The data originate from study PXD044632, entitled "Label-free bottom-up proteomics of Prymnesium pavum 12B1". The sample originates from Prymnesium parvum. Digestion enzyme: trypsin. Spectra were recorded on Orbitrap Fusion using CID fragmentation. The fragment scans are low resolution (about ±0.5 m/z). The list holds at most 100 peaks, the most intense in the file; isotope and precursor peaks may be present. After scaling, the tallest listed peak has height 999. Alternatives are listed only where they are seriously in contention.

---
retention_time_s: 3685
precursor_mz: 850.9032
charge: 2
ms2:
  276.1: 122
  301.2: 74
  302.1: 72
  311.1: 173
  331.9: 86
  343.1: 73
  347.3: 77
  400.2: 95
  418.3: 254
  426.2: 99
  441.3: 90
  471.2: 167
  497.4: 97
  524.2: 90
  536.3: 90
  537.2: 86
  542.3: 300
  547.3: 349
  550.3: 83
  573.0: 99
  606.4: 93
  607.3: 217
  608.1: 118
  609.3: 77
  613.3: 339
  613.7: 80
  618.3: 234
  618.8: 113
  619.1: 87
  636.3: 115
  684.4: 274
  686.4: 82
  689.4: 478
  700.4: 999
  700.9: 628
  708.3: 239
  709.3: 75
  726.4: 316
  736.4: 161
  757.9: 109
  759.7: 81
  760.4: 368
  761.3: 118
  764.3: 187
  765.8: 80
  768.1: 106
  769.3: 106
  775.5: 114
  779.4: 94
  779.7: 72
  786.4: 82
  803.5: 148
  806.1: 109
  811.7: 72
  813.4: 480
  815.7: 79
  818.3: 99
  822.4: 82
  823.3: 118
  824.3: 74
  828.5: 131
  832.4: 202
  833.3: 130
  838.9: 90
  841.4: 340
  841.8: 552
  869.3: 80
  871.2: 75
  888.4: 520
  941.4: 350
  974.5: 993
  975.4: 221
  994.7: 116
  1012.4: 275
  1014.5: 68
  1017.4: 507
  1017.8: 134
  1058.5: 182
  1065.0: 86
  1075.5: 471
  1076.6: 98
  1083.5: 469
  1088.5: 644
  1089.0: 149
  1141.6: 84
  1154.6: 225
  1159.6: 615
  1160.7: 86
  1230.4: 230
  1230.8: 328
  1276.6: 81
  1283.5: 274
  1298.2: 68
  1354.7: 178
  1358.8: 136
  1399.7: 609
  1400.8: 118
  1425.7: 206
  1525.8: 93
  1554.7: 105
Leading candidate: AAAEQAAAEQAAAEAAEK [0.99]
Backbone bonds with an ion: 16 of 17
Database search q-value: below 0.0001
Source protein: Rab-GAP TBC domain-containing protein (AB1Y20_022268, A0AB34JGK5)
Protein's organism: Prymnesium parvum
Observed mass: 1699.792 Da
Annotated peaks:
  276.1 y2
  347.3 y3
  418.3 y4
  547.3 y5
  618.3 y6
  689.4 y7
  760.4 y8
  888.4 y9
  1017.4 y10
  1088.5 y11
  1159.6 y12
  1230.8 y13
  1358.8 y14
  779.7 y16 2+
  815.7 y17 2+
  343.1 b4
  471.2 b5
  542.3 b6
  613.3 b7
  684.4 b8
  813.4 b9
  941.4 b10
  1012.4 b11
  1083.5 b12
  1154.6 b13
  1283.5 b14
  1354.7 b15
  1425.7 b16
  1554.7 b17
  400.2 y4-H2O
  1141.6 y12-H2O
  524.2 b6-H2O
  841.8 prec-H2O 2+
  761.3 y8 M+1
  1160.7 y12 M+1